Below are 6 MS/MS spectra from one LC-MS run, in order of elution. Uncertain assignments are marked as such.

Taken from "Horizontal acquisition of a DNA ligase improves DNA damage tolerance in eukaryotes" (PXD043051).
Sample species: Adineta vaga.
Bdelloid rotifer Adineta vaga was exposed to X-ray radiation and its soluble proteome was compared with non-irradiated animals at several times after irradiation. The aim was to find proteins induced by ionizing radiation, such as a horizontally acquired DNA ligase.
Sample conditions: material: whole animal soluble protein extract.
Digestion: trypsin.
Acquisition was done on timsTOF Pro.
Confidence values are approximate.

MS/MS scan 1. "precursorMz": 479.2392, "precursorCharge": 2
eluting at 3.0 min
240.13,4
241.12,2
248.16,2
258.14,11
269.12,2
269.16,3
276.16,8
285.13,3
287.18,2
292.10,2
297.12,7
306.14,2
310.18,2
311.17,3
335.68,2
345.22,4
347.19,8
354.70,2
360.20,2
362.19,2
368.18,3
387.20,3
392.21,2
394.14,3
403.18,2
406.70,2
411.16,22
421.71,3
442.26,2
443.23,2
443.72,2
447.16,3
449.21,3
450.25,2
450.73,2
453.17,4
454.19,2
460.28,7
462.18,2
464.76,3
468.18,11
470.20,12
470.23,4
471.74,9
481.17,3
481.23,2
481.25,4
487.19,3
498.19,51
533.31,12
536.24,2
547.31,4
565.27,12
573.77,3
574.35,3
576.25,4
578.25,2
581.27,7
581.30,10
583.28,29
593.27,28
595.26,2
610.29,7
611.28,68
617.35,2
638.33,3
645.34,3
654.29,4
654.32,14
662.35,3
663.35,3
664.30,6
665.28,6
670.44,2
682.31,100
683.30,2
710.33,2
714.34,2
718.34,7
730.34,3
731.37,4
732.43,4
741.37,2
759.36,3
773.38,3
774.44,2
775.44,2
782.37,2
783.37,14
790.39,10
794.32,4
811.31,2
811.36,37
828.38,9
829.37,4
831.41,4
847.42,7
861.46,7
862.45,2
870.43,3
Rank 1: not identified

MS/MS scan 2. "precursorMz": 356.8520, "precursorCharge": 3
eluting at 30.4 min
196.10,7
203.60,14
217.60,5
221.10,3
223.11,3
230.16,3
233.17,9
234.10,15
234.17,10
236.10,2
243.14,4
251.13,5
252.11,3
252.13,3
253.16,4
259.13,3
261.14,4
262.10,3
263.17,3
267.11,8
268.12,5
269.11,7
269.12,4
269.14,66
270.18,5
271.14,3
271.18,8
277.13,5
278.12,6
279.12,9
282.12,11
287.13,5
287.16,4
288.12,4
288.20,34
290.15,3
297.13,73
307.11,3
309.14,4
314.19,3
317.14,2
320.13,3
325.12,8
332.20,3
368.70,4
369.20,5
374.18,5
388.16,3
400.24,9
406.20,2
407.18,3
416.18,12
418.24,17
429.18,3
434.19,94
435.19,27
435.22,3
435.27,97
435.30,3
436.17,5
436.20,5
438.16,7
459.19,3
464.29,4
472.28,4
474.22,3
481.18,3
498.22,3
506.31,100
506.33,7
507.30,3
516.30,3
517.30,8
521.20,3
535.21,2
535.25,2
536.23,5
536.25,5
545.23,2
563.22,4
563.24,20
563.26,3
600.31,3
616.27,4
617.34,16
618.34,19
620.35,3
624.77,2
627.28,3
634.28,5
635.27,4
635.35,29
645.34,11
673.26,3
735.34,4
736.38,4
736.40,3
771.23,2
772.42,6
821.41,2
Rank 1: no reliable match

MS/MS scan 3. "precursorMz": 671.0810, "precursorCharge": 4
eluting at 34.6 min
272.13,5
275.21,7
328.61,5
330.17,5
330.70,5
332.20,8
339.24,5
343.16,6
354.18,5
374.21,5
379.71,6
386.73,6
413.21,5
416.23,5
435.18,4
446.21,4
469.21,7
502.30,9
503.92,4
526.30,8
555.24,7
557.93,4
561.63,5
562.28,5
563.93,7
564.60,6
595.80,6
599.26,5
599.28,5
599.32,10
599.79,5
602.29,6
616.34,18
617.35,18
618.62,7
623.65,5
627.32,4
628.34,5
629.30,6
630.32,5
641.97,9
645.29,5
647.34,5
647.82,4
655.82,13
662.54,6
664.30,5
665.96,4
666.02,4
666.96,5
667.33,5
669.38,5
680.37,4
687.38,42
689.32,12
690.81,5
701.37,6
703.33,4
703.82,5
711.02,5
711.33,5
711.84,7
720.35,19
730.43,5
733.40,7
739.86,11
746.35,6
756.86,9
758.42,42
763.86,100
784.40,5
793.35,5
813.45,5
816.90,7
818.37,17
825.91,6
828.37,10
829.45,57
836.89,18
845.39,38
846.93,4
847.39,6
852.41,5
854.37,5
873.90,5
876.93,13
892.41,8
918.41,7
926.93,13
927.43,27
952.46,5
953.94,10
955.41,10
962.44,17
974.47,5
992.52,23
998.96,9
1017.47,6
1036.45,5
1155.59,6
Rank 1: KPLYNAAAYYAEIN[+0.9840]KQEHNENAK at M+1
Certainty: 0.30
Alternative assignments: KPLYNAAAYYAEINKQEHN[+0.9840]ENAK at M+1, 0.25; KPLYNAAAYYAEINKQ[+0.9840]EHNENAK at M+1, 0.10; KPLYNAAAYYAEINKQEHNEN[+0.9840]AK at M+1, 0.05
Annotation (top candidate): 332.20 [y3], 339.24 [b3], 374.21 [PLY internal], 379.71 [b7++], 469.21 [AAYY internal], 502.30 [b4], 599.32 [b5-NH3], 616.34 [b5], 617.35 [b5 13C], 630.32 [PLYNAA internal], 669.38 [b6-H2O], 687.38 [b6], 730.43 [a7], 758.42 [b7], 829.45 [b8], 845.39 [b22+++], 992.52 [b9], 1155.59 [b10]

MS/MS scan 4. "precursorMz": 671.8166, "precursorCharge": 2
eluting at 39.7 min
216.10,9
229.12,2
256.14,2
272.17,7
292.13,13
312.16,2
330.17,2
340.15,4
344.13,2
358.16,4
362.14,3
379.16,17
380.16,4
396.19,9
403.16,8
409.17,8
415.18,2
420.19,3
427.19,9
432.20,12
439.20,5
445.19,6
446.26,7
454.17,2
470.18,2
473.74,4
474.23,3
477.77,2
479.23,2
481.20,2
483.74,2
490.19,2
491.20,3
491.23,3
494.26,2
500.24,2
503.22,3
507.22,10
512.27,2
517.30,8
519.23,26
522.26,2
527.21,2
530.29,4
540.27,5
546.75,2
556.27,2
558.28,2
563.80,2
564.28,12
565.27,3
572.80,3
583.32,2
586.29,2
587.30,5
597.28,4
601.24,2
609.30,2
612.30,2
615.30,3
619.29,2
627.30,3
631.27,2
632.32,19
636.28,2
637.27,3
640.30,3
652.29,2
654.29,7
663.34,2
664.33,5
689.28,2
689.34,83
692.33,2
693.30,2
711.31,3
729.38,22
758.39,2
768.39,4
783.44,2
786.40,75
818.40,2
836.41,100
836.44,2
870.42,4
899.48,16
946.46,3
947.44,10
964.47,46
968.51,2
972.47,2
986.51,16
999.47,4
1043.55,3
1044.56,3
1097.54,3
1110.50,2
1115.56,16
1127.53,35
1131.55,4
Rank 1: no reliable match

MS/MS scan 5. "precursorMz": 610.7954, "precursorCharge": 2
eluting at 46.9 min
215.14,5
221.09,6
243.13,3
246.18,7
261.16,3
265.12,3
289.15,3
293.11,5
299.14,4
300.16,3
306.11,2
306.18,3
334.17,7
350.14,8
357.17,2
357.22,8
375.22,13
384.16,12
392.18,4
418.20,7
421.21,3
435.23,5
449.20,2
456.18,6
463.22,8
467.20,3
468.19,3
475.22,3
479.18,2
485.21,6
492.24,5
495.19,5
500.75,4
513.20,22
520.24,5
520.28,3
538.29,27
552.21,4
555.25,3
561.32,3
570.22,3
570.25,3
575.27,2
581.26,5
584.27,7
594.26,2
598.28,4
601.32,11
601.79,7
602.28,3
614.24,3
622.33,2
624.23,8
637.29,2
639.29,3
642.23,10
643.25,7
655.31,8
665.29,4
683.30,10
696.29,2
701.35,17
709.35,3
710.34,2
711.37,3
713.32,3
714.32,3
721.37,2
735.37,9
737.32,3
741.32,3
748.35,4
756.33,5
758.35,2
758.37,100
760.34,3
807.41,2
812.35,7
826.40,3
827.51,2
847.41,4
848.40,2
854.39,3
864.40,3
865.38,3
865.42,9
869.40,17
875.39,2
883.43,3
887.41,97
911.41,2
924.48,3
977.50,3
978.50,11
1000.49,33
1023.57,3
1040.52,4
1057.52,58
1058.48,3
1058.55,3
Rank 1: YGLEGYYEVK
Certainty: 0.75
Annotation: 215.14 [LE-CO internal], 221.09 [b2], 243.13 [LE internal], 246.18 [y2], 300.16 [GLE internal], 306.18 [a3], 334.17 [b3], 350.14 [EGY internal], 357.17 [GLEG internal], 357.22 [y3-H2O], 375.22 [y3], 384.16 [GYY internal], 392.18 [YEV internal], 435.23 [a4], 456.18 [YYE internal], 463.22 [b4], 492.24 [y8-NH3++], 500.75 [y8++], 513.20 [EGYY internal], 520.24 [b5], 520.28 [y4-H2O], 538.29 [y4], 555.25 [YYEV internal], 601.79 [precursor-H2O++], 602.28 [precursor-NH3++], 655.31 [a6], 665.29 [b6-H2O], 683.30 [b6], 701.35 [y5], 758.37 [y6], 869.40 [y7-H2O], 887.41 [y7], 1000.49 [y8], 1057.52 [y9]

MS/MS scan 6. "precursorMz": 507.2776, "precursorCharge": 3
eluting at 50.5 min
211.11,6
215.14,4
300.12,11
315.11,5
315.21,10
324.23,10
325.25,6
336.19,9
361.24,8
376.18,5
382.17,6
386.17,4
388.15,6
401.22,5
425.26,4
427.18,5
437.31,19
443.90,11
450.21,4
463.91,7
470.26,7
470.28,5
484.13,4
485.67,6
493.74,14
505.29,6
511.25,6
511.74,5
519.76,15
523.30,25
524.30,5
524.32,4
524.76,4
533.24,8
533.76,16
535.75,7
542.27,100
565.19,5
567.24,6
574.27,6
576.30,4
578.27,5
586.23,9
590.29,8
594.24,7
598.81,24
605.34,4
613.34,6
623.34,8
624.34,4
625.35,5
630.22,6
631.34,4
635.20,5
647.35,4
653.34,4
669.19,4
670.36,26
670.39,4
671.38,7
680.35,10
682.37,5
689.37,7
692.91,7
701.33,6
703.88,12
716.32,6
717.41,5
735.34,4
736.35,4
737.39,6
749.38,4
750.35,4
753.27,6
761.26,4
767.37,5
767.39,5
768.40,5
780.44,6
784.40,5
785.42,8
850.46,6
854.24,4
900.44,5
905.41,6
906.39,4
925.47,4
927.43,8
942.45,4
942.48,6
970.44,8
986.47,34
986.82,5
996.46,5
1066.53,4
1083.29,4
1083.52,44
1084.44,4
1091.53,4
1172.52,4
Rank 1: IPIIPSDNFYK[+57.0215]R
Certainty: 0.70
Annotation: 300.12 [PSD internal], 324.23 [b3], 437.31 [b4], 493.74 [y7++], 505.29 [y3-H2O], 523.30 [y3], 533.76 [y8-NH3++], 542.27 [y8++], 590.29 [y9-NH3++], 598.81 [y9++], 623.34 [PIIPSD internal], 653.34 [y4-NH3], 670.36 [y4], 703.88 [y11++], 767.39 [y5-NH3], 850.46 [b8], 986.47 [y7], 1083.52 [y8]